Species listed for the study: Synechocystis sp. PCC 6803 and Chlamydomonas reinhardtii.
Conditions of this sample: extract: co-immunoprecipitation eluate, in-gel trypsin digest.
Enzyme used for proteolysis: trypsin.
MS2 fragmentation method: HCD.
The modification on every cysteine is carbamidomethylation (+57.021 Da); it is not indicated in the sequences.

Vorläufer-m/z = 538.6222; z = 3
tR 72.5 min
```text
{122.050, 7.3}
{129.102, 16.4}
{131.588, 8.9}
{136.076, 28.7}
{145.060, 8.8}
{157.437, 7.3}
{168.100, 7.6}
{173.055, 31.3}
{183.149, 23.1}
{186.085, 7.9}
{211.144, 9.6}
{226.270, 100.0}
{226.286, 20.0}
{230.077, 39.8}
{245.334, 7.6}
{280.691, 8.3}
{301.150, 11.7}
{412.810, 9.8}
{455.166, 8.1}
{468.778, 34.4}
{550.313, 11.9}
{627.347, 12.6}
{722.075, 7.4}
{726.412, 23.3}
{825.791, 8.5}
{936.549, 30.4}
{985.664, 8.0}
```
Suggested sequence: DGGVVSYPIVETIHK 0.90
Formula: C73H116N18O23
Theoretical neutral mass: 1612.8461 Da
Precursor error: -0.8 ppm
Backbone bonds with an ion: 6 of 14
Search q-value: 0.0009
Source protein: phosphoribosylaminoimidazole carboxylase (CHLRE_12g503300v5, A8IJJ8)
Position in protein: 273-287
Precursor neutral mass: 1612.845 Da
Order not shown by the fragments: D1-G2, V4-S6, P8-I9, E11-K15
Matched peaks:
m/z 230.077: b(3)+
m/z 468.778: y(8)++
m/z 173.055: b(2)+
m/z 936.549: y(8)+
m/z 136.076: immonium Y
m/z 726.412: y(6)+
m/z 183.149: internal PI-CO
m/z 129.102: y(1)-H2O+
m/z 627.347: y(5)+
m/z 550.313: y(9)++
m/z 211.144: internal PI
m/z 145.060: a(2)+